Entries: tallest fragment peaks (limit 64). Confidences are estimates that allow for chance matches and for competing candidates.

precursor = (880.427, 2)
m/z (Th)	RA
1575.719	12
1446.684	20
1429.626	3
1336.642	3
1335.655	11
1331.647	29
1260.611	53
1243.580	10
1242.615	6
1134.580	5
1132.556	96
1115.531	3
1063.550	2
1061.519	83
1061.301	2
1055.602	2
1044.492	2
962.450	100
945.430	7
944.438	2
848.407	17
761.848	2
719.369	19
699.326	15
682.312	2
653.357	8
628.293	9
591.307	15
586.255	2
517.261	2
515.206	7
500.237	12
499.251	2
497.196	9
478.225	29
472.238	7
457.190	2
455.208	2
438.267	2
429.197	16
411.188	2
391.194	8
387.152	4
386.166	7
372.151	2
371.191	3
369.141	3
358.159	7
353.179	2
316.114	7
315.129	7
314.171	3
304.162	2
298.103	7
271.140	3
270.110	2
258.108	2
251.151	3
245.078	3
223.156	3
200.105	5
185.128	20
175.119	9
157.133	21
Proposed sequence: ALEDAQAVNEQLSSER
Assignment confidence: 99%
Modifications: none | Calculated mass: 1758.8384 Da | From protein: Centrosomal protein of 131 kDa (CEP131, Q9UPN4) | Residues the ladder does not order: A1-L2
Peak labels: 175.119 y1 | 304.162 y2 | 391.194 y3 | 478.225 y4 | 591.307 y5 | 719.369 y6 | 848.407 y7 | 962.450 y8 | 1061.519 y9 | 1132.556 y10 | 1260.611 y11 | 1331.647 y12 | 1446.684 y13 | 1575.719 y14 | 185.128 b2 | 314.171 b3 | 429.197 b4 | 500.237 b5 | 628.293 b6 | 699.326 b7 | 944.438 y8-18 | 945.430 y8-17 | 1044.492 y9-17 | 1115.531 y10-17 | 1242.615 y11-18 | 1243.580 y11-17 | 411.188 b4-18 | 682.312 b7-17 | 157.133 a2 | 472.238 a5 | 200.105 internal-AQ | 245.078 internal-ED | 258.108 internal-EQ | 271.140 internal-AQA | 298.103 internal-EDA-18 | 315.129 internal-DAQ | 316.114 internal-EDA | 353.179 internal-EQL-18 | 358.159 internal-LED | 371.191 internal-EQL | 372.151 internal-NEQ | 386.166 internal-DAQA

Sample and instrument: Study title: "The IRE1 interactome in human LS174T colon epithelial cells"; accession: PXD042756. The sample was prepared from Homo sapiens. Sample conditions: strain: LS174T; material: colon epithelial cell line. Proteins were proteolysed with trypsin. Analysis was carried out on Q Exactive. Charge deconvolution was applied to those fragments whose charge was readable.